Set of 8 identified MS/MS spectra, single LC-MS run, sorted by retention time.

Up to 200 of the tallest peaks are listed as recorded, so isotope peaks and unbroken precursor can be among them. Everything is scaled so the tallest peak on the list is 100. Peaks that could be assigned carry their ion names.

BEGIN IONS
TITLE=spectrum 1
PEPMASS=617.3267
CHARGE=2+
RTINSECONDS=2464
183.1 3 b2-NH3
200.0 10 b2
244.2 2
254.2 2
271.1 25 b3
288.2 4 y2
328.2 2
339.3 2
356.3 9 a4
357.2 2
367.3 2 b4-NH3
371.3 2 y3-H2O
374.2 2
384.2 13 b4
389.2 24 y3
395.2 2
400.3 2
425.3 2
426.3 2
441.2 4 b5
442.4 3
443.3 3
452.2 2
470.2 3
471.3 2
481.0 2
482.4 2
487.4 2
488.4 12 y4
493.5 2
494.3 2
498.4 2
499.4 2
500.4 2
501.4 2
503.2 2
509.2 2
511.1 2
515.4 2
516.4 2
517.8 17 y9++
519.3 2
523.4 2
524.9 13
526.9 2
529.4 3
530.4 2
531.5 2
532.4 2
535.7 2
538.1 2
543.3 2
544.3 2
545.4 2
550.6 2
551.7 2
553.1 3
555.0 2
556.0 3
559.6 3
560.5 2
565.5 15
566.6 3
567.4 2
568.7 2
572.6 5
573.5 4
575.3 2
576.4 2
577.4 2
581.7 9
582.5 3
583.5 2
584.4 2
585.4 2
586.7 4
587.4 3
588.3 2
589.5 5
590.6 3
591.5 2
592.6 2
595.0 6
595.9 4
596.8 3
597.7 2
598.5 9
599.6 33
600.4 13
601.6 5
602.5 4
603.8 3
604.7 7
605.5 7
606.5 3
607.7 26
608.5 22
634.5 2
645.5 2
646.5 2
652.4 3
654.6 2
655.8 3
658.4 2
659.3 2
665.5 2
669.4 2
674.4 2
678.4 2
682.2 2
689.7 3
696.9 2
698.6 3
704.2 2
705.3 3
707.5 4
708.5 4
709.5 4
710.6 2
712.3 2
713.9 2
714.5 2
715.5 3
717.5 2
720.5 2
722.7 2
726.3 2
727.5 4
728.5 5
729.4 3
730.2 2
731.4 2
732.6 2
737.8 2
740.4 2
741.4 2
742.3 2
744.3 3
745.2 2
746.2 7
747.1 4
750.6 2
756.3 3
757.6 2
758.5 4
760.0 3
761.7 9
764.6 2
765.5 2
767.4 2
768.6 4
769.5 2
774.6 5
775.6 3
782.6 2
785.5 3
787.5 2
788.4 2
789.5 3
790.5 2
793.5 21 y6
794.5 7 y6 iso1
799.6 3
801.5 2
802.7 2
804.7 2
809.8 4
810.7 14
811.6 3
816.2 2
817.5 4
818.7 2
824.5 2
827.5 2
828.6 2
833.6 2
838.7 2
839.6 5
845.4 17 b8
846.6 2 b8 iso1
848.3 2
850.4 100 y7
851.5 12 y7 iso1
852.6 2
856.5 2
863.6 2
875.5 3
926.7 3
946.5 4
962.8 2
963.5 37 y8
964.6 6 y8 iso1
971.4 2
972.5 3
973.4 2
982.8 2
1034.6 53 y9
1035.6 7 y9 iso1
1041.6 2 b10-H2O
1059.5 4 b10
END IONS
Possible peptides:
#1 AQAIGC(+71.04)MVTLR (99%)
Modifications: propionamide on C6
Elemental formula: C51H92N16O15S2
Calculated mass: 1232.6369 Da
Error: +1.5 ppm
Backbone bonds with an ion: 8 of 10
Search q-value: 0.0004

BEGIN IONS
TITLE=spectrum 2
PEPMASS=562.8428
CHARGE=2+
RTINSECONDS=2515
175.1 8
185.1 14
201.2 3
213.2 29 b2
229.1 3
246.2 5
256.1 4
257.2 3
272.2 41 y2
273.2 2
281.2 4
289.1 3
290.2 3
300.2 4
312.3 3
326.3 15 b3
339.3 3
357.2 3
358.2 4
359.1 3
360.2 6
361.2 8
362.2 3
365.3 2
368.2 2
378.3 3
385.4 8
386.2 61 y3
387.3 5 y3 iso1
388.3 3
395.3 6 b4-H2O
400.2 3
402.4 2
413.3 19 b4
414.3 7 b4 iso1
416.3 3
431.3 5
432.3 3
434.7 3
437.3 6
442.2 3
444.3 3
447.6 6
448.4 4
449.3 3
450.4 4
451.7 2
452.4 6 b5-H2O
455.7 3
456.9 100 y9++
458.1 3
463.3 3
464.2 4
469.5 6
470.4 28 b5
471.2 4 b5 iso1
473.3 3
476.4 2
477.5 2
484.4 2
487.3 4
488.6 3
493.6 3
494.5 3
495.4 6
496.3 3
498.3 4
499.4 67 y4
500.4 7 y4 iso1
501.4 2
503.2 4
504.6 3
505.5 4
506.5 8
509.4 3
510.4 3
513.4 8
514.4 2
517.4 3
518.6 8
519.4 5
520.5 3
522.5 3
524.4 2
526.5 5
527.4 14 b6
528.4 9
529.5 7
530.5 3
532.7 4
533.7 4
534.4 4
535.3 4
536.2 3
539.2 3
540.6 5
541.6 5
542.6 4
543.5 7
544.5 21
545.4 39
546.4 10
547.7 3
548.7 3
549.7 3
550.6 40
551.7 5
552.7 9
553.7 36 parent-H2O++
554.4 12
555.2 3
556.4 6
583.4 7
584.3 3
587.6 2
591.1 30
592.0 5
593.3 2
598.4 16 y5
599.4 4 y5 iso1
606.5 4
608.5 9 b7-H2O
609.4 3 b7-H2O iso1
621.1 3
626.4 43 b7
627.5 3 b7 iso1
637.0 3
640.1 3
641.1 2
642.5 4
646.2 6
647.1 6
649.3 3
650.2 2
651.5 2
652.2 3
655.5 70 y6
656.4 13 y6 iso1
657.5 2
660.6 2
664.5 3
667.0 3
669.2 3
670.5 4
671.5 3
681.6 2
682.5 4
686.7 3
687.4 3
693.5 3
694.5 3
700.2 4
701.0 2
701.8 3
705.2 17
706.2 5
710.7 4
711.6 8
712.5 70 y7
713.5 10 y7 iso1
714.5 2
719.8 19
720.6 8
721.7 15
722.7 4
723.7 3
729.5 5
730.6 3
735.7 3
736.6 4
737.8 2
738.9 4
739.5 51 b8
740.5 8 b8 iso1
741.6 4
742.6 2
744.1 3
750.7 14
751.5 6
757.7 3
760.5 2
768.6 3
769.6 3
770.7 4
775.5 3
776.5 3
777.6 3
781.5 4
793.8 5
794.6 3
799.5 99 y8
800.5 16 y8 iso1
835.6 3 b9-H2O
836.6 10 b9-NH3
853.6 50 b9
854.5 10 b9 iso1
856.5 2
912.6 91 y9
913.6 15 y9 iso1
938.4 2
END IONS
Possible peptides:
#1 LVISGGVLNPR (99%)
Modifications: none
Elemental formula: C50H89N15O14
Calculated mass: 1123.6713 Da
Error: -0.3 ppm
Backbone bonds with an ion: 8 of 10
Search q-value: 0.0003

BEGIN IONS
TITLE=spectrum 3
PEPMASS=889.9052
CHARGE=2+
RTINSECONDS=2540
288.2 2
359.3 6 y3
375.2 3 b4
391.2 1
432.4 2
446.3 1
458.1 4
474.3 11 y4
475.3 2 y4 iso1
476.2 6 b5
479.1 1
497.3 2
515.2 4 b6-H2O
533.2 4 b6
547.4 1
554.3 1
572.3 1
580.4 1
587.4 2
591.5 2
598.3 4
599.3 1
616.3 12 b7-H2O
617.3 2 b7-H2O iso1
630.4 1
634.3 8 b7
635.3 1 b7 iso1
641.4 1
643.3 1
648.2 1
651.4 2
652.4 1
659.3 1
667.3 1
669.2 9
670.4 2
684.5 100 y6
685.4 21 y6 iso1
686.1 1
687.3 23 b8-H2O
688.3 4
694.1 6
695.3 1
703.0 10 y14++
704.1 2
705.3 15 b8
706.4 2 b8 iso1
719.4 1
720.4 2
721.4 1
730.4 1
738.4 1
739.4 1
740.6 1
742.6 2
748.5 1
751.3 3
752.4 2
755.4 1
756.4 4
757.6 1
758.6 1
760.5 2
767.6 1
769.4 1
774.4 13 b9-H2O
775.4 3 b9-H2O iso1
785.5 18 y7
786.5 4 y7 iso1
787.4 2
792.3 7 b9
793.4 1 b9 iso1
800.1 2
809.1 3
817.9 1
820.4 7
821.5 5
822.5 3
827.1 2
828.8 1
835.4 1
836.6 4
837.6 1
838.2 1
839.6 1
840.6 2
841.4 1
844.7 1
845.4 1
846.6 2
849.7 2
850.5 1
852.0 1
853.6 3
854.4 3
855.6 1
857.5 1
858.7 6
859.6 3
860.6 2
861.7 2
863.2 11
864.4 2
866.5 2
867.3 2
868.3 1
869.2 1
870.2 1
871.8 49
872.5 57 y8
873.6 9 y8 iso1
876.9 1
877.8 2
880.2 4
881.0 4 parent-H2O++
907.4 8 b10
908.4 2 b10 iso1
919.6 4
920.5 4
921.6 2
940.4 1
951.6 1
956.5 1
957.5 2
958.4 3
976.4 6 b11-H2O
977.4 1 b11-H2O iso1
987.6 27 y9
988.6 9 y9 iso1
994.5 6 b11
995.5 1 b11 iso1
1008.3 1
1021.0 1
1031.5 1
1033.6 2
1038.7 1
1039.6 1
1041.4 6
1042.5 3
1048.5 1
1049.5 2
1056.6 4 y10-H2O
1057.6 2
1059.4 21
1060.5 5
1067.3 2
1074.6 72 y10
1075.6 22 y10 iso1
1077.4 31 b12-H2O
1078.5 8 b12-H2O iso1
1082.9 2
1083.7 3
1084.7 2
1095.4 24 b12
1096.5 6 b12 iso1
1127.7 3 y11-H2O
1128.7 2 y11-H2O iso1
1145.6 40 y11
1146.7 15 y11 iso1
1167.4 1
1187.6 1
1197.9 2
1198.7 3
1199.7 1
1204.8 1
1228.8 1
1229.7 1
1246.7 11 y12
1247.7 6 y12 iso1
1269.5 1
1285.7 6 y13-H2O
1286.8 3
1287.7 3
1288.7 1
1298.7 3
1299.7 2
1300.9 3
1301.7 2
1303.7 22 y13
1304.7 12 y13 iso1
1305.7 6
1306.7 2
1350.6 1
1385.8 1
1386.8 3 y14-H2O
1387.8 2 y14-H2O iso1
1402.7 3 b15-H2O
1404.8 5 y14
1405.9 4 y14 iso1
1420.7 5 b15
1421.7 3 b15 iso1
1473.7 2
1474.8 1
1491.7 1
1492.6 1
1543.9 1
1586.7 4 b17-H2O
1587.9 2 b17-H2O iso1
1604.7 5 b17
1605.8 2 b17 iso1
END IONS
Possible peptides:
#1 SGDDTGTASDSTPIDALR (99%)
Modifications: none
Elemental formula: C70H115N21O33
Calculated mass: 1777.7966 Da
Error: -0.4 ppm
Backbone bonds with an ion: 12 of 17
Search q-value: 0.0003

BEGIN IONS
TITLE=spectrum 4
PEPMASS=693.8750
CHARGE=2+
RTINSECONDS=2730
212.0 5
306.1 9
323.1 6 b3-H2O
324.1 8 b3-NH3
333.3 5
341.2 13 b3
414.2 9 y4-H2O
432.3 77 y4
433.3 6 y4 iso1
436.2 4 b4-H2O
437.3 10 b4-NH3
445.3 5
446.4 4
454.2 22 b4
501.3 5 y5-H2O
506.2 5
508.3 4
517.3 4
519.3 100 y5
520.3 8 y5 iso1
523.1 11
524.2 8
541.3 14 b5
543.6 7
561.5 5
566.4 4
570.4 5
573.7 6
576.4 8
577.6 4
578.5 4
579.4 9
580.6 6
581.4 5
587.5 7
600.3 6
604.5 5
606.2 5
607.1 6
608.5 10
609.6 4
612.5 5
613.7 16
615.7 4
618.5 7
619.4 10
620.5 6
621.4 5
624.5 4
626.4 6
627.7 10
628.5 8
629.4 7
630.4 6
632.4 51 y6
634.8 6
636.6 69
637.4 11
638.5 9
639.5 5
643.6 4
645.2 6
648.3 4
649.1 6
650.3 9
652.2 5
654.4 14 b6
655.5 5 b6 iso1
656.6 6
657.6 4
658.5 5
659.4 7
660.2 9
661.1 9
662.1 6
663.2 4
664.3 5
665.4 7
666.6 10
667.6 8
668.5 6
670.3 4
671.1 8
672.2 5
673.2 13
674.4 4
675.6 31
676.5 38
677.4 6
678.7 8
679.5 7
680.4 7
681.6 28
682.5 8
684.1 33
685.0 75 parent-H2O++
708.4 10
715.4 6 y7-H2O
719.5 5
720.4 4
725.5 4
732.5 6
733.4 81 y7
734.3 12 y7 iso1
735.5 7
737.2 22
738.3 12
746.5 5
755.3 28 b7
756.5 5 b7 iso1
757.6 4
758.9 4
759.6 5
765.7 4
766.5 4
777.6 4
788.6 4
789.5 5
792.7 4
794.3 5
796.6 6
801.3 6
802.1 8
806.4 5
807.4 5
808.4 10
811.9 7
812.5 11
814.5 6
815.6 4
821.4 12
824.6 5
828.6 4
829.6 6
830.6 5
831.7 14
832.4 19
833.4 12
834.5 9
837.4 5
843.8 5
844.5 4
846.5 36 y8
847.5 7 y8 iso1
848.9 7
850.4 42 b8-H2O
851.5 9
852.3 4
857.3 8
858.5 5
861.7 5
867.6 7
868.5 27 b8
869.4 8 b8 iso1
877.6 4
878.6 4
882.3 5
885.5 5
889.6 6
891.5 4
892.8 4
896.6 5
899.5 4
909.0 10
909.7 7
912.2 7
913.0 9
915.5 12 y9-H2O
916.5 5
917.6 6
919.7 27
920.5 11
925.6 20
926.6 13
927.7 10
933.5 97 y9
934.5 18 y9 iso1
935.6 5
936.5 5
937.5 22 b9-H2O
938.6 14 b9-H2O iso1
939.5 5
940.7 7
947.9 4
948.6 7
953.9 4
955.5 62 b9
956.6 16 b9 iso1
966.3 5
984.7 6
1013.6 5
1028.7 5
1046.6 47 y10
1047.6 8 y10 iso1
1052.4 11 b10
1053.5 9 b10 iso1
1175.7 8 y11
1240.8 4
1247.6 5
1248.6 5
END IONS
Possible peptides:
#1 NPELSLTLSPTSK (99%)
Modifications: none
Elemental formula: C60H103N15O22
Calculated mass: 1385.7402 Da
Error: -3.4 ppm
Backbone bonds with an ion: 9 of 12
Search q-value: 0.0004

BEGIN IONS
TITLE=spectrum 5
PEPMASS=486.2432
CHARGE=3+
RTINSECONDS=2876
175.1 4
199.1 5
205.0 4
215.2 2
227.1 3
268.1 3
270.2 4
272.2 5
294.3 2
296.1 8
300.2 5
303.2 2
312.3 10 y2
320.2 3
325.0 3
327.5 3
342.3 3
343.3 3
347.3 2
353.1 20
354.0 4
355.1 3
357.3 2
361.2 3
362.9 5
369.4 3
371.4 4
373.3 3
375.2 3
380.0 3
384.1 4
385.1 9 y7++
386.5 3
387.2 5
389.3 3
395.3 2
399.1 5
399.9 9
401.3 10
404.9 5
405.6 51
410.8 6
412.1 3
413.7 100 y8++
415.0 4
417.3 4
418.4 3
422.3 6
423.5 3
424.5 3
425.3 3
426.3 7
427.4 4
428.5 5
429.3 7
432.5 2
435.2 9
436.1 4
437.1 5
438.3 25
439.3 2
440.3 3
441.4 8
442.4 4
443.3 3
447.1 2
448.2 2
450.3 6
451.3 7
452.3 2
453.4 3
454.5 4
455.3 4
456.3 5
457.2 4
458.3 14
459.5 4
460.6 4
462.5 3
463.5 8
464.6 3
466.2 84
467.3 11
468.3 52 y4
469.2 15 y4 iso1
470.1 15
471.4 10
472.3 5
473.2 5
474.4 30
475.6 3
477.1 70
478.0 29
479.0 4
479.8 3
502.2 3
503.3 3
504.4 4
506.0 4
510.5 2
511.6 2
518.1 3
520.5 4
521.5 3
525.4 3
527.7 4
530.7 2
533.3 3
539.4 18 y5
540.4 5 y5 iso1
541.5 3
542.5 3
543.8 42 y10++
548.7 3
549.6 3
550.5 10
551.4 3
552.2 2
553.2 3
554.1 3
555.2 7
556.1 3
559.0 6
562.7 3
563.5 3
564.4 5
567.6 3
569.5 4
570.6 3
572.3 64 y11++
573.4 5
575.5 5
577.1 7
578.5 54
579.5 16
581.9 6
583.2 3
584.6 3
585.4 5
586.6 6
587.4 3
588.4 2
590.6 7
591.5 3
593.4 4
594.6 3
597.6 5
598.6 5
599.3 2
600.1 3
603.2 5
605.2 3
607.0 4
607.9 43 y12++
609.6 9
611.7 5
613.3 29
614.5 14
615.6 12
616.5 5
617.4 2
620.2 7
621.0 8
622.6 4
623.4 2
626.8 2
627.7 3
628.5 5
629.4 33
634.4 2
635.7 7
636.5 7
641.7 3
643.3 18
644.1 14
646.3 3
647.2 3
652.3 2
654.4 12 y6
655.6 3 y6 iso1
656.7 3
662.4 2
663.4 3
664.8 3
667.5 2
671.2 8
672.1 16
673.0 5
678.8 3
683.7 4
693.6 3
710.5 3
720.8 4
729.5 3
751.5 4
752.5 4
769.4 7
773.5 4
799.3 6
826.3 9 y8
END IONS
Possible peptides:
#1 ELAGLFGDDAGVHR (99%)
Modifications: none
Elemental formula: C63H97N19O21
Calculated mass: 1455.7106 Da
Error: -2.0 ppm
Backbone bonds with an ion: 9 of 13
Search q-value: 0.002

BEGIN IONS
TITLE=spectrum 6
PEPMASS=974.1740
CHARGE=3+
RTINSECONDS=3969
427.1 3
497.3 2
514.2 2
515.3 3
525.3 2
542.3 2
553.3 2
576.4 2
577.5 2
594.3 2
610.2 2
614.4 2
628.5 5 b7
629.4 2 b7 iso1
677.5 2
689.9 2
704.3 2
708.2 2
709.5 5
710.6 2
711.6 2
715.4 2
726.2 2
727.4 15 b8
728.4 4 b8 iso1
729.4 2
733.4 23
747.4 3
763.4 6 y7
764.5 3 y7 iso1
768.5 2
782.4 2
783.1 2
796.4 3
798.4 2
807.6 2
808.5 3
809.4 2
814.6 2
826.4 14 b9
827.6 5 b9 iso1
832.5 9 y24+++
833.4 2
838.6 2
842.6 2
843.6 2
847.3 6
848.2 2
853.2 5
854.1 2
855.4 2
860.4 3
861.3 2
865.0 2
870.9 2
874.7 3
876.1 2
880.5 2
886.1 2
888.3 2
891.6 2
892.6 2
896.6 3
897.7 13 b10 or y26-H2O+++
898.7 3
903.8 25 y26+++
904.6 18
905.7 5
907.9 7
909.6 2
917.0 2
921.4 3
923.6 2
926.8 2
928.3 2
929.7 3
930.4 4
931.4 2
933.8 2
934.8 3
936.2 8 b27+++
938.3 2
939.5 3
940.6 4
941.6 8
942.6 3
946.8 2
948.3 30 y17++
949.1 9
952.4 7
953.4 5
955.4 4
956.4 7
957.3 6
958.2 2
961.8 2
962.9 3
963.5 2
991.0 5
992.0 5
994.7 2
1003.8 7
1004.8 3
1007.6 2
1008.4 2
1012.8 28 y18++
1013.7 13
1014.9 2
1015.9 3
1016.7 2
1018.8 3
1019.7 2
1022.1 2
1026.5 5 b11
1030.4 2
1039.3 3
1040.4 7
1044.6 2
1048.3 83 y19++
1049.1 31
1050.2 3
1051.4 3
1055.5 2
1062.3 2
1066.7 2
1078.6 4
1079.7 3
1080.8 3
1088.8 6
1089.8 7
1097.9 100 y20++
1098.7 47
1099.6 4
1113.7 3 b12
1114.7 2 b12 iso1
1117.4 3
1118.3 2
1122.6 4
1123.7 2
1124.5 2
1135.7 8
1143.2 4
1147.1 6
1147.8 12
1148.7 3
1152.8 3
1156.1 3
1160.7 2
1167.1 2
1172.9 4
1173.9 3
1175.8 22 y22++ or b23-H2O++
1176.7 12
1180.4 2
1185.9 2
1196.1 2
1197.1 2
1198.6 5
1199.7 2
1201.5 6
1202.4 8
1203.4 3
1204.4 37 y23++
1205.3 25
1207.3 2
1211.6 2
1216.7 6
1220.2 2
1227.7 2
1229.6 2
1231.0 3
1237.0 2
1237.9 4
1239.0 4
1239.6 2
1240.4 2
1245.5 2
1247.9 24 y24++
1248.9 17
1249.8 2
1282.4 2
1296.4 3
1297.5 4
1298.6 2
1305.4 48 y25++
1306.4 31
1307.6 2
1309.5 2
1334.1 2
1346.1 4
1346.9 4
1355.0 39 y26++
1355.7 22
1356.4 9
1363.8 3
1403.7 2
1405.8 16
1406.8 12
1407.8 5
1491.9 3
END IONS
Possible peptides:
#1 VLVDSGGVVAESDEANNIFLKPISVNHP (99%)
Modifications: none
Elemental formula: C129H206N34O43
Calculated mass: 2919.4978 Da
Error: +0.8 ppm
Backbone bonds with an ion: 12 of 27
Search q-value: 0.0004

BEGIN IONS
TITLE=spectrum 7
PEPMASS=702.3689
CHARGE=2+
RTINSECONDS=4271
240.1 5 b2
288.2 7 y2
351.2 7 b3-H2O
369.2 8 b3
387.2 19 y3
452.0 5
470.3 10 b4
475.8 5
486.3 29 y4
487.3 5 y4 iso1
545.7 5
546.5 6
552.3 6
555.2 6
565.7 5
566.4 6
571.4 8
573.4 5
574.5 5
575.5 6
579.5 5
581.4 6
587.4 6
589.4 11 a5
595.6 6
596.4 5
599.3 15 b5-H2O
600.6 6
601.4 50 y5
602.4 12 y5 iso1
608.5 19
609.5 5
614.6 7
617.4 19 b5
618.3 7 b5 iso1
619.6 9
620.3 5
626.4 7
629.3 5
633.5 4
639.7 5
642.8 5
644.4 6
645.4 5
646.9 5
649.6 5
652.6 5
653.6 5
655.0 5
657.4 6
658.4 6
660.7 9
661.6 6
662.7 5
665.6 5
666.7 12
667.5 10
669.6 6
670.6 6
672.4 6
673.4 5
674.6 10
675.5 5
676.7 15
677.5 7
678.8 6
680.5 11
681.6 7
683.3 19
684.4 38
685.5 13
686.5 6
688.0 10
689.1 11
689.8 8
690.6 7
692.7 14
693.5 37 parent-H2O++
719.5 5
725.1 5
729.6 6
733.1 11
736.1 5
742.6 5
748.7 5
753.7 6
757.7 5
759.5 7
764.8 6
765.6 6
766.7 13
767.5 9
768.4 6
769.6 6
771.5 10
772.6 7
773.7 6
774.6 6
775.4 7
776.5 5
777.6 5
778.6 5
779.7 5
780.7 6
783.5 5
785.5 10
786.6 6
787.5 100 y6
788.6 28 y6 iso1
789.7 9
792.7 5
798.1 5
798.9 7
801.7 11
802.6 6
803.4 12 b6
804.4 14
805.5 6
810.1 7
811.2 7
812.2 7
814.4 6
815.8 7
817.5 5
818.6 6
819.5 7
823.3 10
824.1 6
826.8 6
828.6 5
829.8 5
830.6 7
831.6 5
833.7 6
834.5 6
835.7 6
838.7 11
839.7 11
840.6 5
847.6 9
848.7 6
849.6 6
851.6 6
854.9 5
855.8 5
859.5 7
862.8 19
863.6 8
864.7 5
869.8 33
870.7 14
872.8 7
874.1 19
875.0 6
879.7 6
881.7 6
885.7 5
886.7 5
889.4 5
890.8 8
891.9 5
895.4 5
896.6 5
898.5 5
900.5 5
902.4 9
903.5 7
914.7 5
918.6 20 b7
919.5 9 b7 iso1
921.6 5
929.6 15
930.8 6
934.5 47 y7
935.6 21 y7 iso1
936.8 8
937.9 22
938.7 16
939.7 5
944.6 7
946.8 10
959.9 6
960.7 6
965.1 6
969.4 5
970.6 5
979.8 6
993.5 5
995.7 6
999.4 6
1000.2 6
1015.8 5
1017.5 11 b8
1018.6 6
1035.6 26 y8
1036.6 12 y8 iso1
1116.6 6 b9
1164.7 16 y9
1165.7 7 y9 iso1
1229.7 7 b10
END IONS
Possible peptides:
#1 (-17.03)-QKETFWDVVLR (99%)
Modifications: cyclisation to pyroglutamate on the N-terminus
Elemental formula: C66H98N16O18
Calculated mass: 1402.7245 Da
Error: -0.9 ppm
Backbone bonds with an ion: 9 of 10
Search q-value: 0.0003

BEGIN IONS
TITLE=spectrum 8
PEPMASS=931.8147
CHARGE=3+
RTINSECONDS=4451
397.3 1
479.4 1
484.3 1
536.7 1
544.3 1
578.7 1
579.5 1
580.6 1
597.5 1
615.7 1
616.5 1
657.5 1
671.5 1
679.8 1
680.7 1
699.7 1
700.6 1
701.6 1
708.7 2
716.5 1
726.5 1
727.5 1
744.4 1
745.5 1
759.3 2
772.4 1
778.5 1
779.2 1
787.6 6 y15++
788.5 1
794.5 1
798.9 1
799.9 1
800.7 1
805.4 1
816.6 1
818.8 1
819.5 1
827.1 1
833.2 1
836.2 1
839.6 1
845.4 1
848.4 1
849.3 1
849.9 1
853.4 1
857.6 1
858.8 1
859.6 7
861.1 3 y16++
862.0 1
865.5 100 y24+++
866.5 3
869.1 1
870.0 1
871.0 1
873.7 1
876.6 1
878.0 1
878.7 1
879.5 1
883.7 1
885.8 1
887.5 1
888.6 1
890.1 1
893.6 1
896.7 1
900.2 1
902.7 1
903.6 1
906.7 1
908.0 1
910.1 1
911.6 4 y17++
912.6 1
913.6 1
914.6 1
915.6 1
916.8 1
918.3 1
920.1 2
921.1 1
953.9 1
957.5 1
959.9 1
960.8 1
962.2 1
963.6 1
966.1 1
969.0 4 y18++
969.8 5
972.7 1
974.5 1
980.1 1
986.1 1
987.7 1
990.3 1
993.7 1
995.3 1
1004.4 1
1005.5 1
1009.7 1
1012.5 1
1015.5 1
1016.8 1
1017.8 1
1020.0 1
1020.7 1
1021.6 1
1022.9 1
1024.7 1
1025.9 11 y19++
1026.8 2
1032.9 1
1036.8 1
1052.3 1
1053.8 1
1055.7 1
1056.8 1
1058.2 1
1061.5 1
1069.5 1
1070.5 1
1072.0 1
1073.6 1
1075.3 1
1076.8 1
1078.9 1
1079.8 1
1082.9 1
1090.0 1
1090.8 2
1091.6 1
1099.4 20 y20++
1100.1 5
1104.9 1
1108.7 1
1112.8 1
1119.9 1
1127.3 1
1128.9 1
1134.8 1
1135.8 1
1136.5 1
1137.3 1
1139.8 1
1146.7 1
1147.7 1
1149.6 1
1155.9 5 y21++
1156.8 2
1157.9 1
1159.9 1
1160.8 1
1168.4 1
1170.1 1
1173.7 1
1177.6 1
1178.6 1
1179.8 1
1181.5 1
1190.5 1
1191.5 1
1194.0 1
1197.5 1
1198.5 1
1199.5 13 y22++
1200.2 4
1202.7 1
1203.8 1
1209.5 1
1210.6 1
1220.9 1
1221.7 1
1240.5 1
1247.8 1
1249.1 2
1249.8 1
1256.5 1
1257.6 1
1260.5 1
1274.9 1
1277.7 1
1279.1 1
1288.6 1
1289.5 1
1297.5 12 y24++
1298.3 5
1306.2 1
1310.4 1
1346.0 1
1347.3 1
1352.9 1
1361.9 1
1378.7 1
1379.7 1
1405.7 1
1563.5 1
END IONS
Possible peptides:
#1 AEPVSLFIDTFGTGQASDEKIELAVR (90%)
Modifications: none
Elemental formula: C124H197N31O42
Calculated mass: 2792.4232 Da
Error: -0.3 ppm
Backbone bonds with an ion: 9 of 25
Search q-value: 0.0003

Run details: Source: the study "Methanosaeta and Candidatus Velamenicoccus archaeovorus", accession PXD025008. Differential ultracentrifugation (10 000 S and 100 S), protein extraction, SDS-PAGE with 10 slices per lane, in-gel trypsin digestion, C18 ZipTip cleanup, Easy-nLC II nano-HPLC with LTQ Orbitrap Velos MS/MS. Recorded for this sample: run type: fraction series; organism: Methanosaeta and Candidatus Velamenicoccus archaeovorus (enrichment culture); material: cells; medium: methanogenic medium with limonene as carbon source; fraction: gel slice 10. Proteolysis was carried out with trypsin. For these measurements the instrument was LTQ Orbitrap Velos and fragmentation was done by CID. MS2 resolution: low (0.5 m/z tolerance).